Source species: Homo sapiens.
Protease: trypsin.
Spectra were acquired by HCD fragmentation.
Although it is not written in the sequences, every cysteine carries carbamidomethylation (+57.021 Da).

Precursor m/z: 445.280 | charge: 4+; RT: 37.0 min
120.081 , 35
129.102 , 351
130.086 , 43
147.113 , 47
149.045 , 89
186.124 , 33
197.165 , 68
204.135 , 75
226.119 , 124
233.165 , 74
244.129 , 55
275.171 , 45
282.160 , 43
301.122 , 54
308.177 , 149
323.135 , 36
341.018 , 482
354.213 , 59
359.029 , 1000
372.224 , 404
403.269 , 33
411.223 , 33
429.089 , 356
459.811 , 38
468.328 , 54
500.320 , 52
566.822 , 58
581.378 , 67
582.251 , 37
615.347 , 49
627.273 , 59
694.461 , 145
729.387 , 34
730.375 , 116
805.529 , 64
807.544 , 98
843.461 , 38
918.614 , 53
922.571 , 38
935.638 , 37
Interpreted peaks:
  129.102 y1-H2O
  130.086 y1-NH3
  147.113 y1
  186.124 y2-H2O
  204.135 y2
  226.119 int(PAG)
  244.129 y7+++
  275.171 y3
  308.177 y6++
  354.213 y4-H2O
  372.224 y4
  403.269 b7-NH3++
  459.811 b8-NH3++
  468.328 b8++
  500.320 y5
  615.347 y6
  730.375 y7
  805.529 b7-NH3
  843.461 y8
  918.614 b8-NH3
  935.638 b8
Peptide: KITRPLLLLN(+0.98)DKPAGK (0.98)
Modified residues: deamidation on N10; Elemental formula: C81H144N22O22; Theoretical neutral mass: 1777.0826 Da; Share of listed intensity explained: 41%; Bonds covered: 8 of 15; Protein: Copine-2 (CPNE2, Q96FN4); Residues: 126-141; Organism: Homo sapiens; Observed mass: 1777.091 Da; Order not fixed by the main ion series: K1-L8